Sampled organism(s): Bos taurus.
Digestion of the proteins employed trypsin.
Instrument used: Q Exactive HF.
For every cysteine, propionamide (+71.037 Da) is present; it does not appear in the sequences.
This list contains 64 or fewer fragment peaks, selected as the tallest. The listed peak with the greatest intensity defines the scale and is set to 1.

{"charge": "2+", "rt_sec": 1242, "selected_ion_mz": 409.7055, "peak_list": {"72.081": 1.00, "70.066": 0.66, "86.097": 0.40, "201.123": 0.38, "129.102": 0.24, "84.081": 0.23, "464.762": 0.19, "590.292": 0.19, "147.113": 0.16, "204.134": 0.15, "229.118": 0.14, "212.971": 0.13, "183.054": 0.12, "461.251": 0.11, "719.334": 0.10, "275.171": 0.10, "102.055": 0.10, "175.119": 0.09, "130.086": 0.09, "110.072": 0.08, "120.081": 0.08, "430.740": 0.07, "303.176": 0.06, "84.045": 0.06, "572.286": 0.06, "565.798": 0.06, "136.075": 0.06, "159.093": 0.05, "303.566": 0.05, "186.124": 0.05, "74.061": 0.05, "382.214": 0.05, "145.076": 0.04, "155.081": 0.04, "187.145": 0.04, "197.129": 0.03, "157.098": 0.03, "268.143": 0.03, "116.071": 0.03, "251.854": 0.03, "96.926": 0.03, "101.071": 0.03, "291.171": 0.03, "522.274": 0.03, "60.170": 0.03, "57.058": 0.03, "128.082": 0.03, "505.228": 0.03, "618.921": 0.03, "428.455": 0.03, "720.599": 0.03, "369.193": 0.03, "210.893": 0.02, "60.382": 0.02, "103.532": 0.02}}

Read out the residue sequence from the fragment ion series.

Neutral precursor mass: 817.396 Da, from m/z 409.7055 at charge 2+.

y ions in order from the C-terminus, measured from water plus a proton (19.018):
y1 147.113: +128.095 = K
y2 204.134: +57.021 = G
y3 275.171: +71.037 = A
y4 461.251: +186.080 = W
y5 590.292: +129.041 = E
y6 719.334: +129.042 = E
What remains between the final y ion and the whole peptide (MH+)? 99.07 = V

The peptide assignment is VEEWAGK, for which the calculated mass is 817.397 Da.

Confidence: 99%
Annotation: 147.113 = y1, 204.134 = y2, 275.171 = y3, 461.251 = y4, 590.292 = y5, 719.334 = y6, 229.118 = b2, 129.102 = y1-H2O, 130.086 = y1-NH3, 186.124 = y2-H2O, 572.286 = y5-H2O, 201.123 = a2, 72.081 = immonium V, 84.045 = immonium E-H2O, 84.081 = immonium K-NH3, 102.055 = immonium E, 159.093 = immonium W